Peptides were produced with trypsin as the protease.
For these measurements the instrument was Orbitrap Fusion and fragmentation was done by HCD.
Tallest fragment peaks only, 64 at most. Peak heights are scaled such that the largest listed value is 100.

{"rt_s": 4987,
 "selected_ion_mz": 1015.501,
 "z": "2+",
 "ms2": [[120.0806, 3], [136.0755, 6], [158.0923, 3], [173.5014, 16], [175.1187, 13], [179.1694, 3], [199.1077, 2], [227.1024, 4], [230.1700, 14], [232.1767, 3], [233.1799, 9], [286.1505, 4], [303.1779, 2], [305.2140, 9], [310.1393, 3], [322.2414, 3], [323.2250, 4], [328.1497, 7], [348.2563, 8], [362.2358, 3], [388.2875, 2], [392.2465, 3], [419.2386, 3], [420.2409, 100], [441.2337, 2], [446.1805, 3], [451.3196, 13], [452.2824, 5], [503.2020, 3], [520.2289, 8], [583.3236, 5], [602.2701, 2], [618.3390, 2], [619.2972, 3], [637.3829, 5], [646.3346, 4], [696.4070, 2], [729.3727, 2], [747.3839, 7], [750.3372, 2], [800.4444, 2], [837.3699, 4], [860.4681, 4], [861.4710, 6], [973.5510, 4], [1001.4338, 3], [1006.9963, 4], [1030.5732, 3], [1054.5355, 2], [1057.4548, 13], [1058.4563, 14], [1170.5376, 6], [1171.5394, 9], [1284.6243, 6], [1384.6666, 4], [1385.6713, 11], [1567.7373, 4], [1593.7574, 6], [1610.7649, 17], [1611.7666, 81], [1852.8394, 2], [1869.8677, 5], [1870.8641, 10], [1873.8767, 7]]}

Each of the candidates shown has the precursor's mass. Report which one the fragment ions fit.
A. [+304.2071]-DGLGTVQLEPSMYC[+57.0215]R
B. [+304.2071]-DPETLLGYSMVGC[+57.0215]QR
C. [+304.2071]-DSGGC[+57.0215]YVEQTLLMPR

Best fit: B

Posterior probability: 0.99
Peak annotations: 175.1187 y1 | 303.1779 y2 | 520.2289 y4 | 619.2972 y5 | 750.3372 y6 | 837.3699 y7 | 1057.4548 y9 | 1170.5376 y10 | 1384.6666 y12 | 1610.7649 y14 | 420.2409 b1 | 646.3346 b3 | 747.3839 b4 | 860.4681 b5 | 973.5510 b6 | 1030.5732 b7 | 158.0923 y1-NH3 | 286.1505 y2-NH3 | 446.1805 y3-NH3 | 503.2020 y4-NH3 | 602.2701 y5-NH3 | 729.3727 b4-H2O | 392.2465 a1 | 618.3390 a3 | 1006.9963 prec-NH3++ | 199.1077 PE-CO internal | 227.1024 PE internal | 310.1393 PET-H2O internal | 328.1497 PET internal | 441.2337 PETL internal | 136.0755 immonium Y | 305.2140 tag ion | 1058.4563 y9 isotope